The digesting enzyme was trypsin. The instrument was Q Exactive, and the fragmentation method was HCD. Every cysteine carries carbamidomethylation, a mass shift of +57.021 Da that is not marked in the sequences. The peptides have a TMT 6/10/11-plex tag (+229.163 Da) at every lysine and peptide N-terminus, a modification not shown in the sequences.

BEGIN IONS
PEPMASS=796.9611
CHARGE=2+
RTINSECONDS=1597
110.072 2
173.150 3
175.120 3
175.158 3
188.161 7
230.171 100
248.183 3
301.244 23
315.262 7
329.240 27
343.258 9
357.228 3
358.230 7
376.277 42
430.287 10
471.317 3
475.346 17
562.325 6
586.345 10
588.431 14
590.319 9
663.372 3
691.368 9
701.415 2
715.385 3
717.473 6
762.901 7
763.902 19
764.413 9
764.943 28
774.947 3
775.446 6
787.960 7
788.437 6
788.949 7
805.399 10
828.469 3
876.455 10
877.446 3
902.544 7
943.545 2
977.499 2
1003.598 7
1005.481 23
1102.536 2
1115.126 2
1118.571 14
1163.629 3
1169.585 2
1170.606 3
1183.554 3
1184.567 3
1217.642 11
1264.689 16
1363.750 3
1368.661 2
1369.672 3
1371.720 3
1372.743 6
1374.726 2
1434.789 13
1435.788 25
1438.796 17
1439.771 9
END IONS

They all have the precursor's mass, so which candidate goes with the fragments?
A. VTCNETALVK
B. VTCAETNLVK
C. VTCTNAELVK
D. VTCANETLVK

C = VTCTNAELVK. Series b and y, matched ions: 12 for A, 12 for B, 17 for C and 12 for D.

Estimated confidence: 99%
Annotation:
- y1, 376.277
- y2, 475.346
- y3, 588.431
- y4, 717.473
- y6, 902.544
- y7, 1003.598
- y8, 1163.629
- y9, 1264.689
- b1, 329.240
- b2, 430.287
- b3, 590.319
- b4, 691.368
- b5, 805.399
- b6, 876.455
- b7, 1005.481
- b8, 1118.571
- b9, 1217.642
- a1, 301.244
- a3, 562.325
- a4, 663.372
- a7, 977.499
- precursor-H2O++, 787.960
- precursor-NH3++, 788.437
- cleaved tag, 230.171